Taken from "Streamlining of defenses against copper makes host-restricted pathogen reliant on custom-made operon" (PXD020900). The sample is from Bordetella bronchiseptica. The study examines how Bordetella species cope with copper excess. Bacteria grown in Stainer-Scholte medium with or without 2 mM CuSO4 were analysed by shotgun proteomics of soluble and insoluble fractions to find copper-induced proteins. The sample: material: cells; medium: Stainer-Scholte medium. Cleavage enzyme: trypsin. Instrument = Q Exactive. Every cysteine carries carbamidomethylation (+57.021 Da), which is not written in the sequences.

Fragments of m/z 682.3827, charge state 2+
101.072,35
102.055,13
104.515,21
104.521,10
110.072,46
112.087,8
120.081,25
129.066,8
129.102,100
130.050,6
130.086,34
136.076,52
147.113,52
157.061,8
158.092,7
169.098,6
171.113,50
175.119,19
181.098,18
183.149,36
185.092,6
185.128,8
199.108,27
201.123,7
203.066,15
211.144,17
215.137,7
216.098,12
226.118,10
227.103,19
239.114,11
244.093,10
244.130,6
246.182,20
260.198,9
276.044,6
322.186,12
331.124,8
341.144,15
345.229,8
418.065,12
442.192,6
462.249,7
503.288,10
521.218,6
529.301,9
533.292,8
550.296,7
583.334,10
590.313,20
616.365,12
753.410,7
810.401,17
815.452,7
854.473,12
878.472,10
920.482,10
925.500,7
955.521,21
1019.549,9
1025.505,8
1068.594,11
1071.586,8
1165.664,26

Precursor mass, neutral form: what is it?
From (m/z − 1.00728) × 2 we get 1362.751 Da.

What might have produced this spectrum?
{"PTPLTTHIAGEVK": "99%"}

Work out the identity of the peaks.
  129.102 y(1)-H2O
  147.113 y(1)
  171.113 a(2)
  110.072 immonium H
  130.086 y(1)-NH3
  199.108 b(2)
  1165.664 y(11)
  955.521 y(9)
  246.182 y(2)
  181.098 b(2)-H2O
  102.055 immonium E
  616.365 y(6)
  854.473 y(8)
  322.186 internal HIA
  583.334 y(11)++
  550.296 internal PLTTH